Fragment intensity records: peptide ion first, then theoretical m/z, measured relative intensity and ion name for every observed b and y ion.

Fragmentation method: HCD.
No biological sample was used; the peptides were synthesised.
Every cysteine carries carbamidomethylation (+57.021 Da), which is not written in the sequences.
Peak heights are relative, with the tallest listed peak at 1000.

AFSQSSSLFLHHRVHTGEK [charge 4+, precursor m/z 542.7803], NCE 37
147.113;689 y1
219.113;578 b2
333.177;195 y3
434.225;572 y4
482.260;204 y8++
550.789;570 y9++
571.283;181 y5
607.331;621 y10++
680.865;734 y11++
737.407;320 y12++
780.923;197 y13++
824.439;410 y14++
826.453;387 y7
867.945;1000 b15++
867.955;1000 y15++
963.512;601 y8
1100.571;369 y9
1213.655;122 y10

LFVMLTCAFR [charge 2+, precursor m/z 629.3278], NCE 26
175.119;57 y1
261.160;875 b2
322.187;60 y2
360.228;418 b3
384.197;34 y6++
393.224;51 y3
449.717;35 y7++
491.269;127 b4
499.252;161 y8++
553.255;203 y4
604.353;75 b5
654.303;625 y5
705.400;26 b6
767.387;633 y6
898.427;1000 y7
936.468;8 b8
997.496;998 y8
1144.564;91 y9

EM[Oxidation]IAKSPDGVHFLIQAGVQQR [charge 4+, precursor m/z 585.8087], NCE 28
175.119;76 y1
216.122;71 y3++
265.656;93 y4++
277.085;95 b2
294.167;83 y5++
303.178;176 y2
329.685;101 y6++
390.169;45 b3
393.714;53 y7++
431.236;950 y3
443.548;63 b12+++
450.257;20 y8++
461.206;32 b4
481.243;128 b13+++
518.938;67 b14+++
530.305;280 y4
555.634;36 y15+++
561.624;229 b15+++
585.303;94 b16+++
587.326;1000 y5
591.285;174 b11++
604.310;31 b17+++
648.862;14 y11++
651.022;26 y18+++
658.363;852 y6
664.819;253 b12++
676.333;35 b6
688.716;48 y19+++
721.361;399 b13++
777.903;521 b14++
786.422;260 y7
832.947;125 y15++
841.932;230 b15++
876.463;19 y16++
877.451;42 b16++
899.506;24 y8
905.961;131 b17++
1044.503;20 b10

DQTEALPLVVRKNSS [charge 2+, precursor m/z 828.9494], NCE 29
106.050;4 y1
244.093;210 b2
307.125;5 y3
345.140;74 b3
435.220;14 y4
474.183;74 b4
500.301;67 y9++
545.220;213 b5
556.843;26 y10++
591.321;52 y5
592.362;23 y11++
656.883;30 y12++
658.304;75 b6
690.389;73 y6
707.407;68 y13++
732.912;24 b13++
755.357;12 b7
771.436;49 y14++
776.428;36 b14++
789.458;60 y7
868.441;6 b8
902.542;35 y8
999.595;1000 y9
1112.679;143 y10
1183.716;107 y11
1222.679;6 b11
1312.758;44 y12
1413.806;33 y13

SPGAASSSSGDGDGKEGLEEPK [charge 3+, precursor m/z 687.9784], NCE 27
147.113;35 y1
185.092;319 b2
242.114;300 b3
244.166;527 y2
313.151;396 b4
373.208;57 y3
384.188;276 b5
465.251;21 y8++
471.220;53 b6
493.761;170 y9++
502.251;26 y4
551.275;21 y10++
558.252;41 b7
579.786;184 y11++
637.299;24 y12++
645.284;17 b8
665.810;69 y13++
672.356;108 y6
695.789;27 b16++
709.326;113 y14++
752.842;187 y15++
796.358;307 y16++
801.399;128 y7
839.874;867 y17++
845.364;17 b19++
875.392;1000 y18++
904.364;38 b11
909.885;82 b20++
910.911;214 y19++
929.494;19 y8
939.422;823 y20++
986.515;60 y9
987.948;37 y21++
1076.413;44 b13
1158.564;55 y11
1273.591;20 y12
1330.612;20 y13
1417.644;17 y14

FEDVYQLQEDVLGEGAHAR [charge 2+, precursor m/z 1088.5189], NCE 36
175.119;327 y1
277.118;290 b2
383.215;132 y3
392.145;1000 b3
511.274;417 y5
640.316;149 y6
697.338;690 y7
810.422;360 y8
909.490;451 y9
1024.517;287 y10
1153.560;448 y11
1281.618;463 y12
1394.702;502 y13

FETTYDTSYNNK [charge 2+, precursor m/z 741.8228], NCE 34
147.113;168 y1
261.156;240 y2
277.118;1000 b2
375.199;397 y3
378.166;145 b3
538.262;240 y4
625.294;300 y5
726.342;374 y6
841.369;504 y7
1004.432;394 y8
1105.480;235 y9
1206.527;321 y10
1335.570;46 y11

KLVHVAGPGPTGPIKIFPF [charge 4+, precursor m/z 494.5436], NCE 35
166.086;96 y1
239.660;38 b4++
242.186;36 b2
263.139;1000 y2
268.169;37 b8+++
289.195;43 b5++
324.713;54 b6++
341.255;47 b3
353.224;126 b7++
382.739;3 y6++
401.750;77 b8++
410.207;103 y3
430.261;960 b9++
431.265;316 y7++
442.263;15 b14+++
459.776;10 y8++
478.314;149 b4
478.787;45 b10++
484.961;4 b15+++
522.656;47 b16+++
529.311;49 b11++
557.822;93 b12++
558.826;22 y10++
571.679;10 b17+++
577.382;65 b5
606.348;52 b13++
648.419;54 b6
651.386;47 y5
662.890;105 b14++
705.441;97 b7
726.938;40 b15++
749.427;4 y15++
764.471;30 y6
783.480;35 b16++
802.493;6 b8
859.515;86 b9
861.523;43 y7
918.545;22 y8
1019.592;7 y9
1057.615;8 b11
1114.637;13 b12

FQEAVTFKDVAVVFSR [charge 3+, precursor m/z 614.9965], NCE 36
175.119;745 y1
276.134;499 b2
409.219;194 y3
508.288;487 y4
607.356;358 y5
634.854;178 y11++
678.393;745 y6
777.462;442 y7
784.428;113 y14++
892.489;1000 y8
1020.584;475 y9
1167.652;152 y10
1268.700;318 y11

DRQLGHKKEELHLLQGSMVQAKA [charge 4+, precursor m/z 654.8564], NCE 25
218.150;203 y2
289.187;91 y3
418.230;286 b7++
460.237;115 y9++
491.264;247 b12+++
528.958;1000 b13+++
566.653;981 b14+++
609.339;711 b15+++
628.346;298 b16+++
637.356;235 y17+++
657.357;198 b17+++
701.037;257 b18+++
734.060;194 b19+++
734.387;348 y7
736.392;269 b12++
776.746;523 b20+++
791.408;381 y8
792.934;238 b13++
800.425;573 b21+++
891.483;156 y16++
919.467;240 y9
1032.551;144 y10

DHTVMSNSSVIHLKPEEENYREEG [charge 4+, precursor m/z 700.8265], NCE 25
253.093;1000 b2
354.141;296 b3
436.682;60 b8++
453.209;146 b4
543.922;271 y13+++
581.616;279 y14+++
586.274;67 b11++
614.639;122 y15+++
635.644;84 b17+++
653.289;132 y5
654.804;79 b12++
672.660;102 y17+++
678.658;74 b18+++
690.307;269 y11++
711.346;80 b13++
739.685;180 y19+++
746.849;204 y12++
767.332;217 y6
783.366;639 y20+++
815.379;768 y13++
816.388;646 y21+++
850.071;644 y22+++
871.921;608 y14++
896.374;98 y7
921.455;284 y15++
959.389;82 b9
964.971;187 y16++
1008.487;107 y17++
1058.457;124 b10
1109.025;130 y19++
1171.541;66 b11
1174.545;212 y20++
1251.512;142 y10

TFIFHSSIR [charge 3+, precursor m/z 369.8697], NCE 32
175.119;302 y1
249.123;83 b2
288.203;55 y2
300.167;811 y5++
373.701;313 y6++
375.235;173 y3
462.267;1000 y4
503.777;30 y8++
599.326;675 y5
746.394;470 y6
859.478;21 y7